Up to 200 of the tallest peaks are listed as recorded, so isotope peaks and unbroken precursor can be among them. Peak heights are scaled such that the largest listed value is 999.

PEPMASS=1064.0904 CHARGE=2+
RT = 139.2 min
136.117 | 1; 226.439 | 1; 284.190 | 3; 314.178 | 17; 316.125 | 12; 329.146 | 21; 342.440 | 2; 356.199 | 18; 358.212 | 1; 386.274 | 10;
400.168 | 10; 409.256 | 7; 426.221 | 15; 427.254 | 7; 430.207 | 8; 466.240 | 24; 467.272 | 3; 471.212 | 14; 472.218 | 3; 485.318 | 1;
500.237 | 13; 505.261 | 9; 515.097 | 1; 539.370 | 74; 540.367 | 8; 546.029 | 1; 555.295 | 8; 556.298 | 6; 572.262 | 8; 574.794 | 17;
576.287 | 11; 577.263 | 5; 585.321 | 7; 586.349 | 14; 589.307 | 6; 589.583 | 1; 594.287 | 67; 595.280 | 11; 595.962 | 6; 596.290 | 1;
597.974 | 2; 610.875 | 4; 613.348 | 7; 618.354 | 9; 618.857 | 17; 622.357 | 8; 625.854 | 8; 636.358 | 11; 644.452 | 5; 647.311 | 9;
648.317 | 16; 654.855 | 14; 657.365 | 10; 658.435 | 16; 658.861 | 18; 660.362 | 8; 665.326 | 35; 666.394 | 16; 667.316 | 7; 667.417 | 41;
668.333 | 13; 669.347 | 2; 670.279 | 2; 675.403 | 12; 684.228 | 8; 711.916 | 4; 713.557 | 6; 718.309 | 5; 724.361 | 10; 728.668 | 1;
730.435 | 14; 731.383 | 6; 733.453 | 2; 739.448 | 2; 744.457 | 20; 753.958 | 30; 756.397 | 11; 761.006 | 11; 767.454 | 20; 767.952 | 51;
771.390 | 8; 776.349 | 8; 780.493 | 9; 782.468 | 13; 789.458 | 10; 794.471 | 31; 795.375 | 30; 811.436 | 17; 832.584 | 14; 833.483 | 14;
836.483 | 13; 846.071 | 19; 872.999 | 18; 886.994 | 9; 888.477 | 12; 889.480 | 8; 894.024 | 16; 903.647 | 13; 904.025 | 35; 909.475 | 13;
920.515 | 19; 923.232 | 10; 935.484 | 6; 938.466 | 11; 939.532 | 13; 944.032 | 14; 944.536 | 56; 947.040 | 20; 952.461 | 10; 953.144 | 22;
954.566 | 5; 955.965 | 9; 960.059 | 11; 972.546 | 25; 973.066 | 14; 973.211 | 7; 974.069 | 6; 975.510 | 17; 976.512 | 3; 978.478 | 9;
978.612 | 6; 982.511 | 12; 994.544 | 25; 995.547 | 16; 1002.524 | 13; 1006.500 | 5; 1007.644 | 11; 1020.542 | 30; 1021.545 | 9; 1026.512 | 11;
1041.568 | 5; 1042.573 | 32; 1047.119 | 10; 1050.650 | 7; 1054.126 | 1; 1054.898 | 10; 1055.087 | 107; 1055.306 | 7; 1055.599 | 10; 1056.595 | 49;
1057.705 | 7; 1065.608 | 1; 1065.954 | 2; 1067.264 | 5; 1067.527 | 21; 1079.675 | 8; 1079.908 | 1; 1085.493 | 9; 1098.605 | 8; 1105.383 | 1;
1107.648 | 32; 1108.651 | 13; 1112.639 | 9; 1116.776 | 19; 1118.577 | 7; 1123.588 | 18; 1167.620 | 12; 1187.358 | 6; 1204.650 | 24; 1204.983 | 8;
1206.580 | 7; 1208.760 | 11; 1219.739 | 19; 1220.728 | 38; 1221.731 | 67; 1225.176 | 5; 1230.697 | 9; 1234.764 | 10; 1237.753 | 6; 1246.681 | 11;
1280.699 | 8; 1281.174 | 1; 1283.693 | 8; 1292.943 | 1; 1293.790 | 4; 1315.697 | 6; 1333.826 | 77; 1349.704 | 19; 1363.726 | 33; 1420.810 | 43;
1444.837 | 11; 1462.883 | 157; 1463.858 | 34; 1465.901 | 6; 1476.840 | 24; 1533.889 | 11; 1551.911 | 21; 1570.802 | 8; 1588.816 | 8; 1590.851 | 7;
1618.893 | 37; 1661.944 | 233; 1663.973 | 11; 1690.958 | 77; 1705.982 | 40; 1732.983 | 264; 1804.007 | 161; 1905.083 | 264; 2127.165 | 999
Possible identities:
* IGLVRPGTALELLEAQAATGF - confident
Modified residues: none
Calculated monoisotopic mass: 2126.1736 Da
Mass error: -3.4 ppm
Bond coverage: 11 of 20
Protein match: Desmoplakin (DSP, P15924)
Ions assigned: 329.15: internal EAQ, 427.25: internal ALEL, 539.37: b5, 576.29: y6-H2O, 577.26: y6-NH3, 594.29: y6, 610.88: b12++, 647.31: y7-H2O, 665.33: y7, 667.42: b13++, 767.45: b15++, 776.35: y8-H2O, 894.02: b18-NH3++, 944.03: b19-H2O++, 944.54: b19-NH3++, 972.55: b20-H2O++, 978.61: b10, 1002.52: y10-H2O, 1020.54: y10, 1021.55: y10 isotope, 1055.09: prec-H2O++, 1107.65: b11, 1108.65: b11 isotope, 1220.73: b12, 1315.70: y13-H2O, 1333.83: b13, 1444.84: b14-H2O, 1462.88: b14, 1533.89: b15, 1570.80: y16-H2O, 1588.82: y16, 1661.94: b16, 1732.98: b17, 1804.01: b18, 1905.08: b19

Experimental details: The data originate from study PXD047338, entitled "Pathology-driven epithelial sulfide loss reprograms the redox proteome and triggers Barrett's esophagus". The sample was obtained from Homo sapiens. Sample details: material: esophageal biopsy. The proteins underwent trypsin digestion. Mass spectrometer used: timsTOF Pro 2.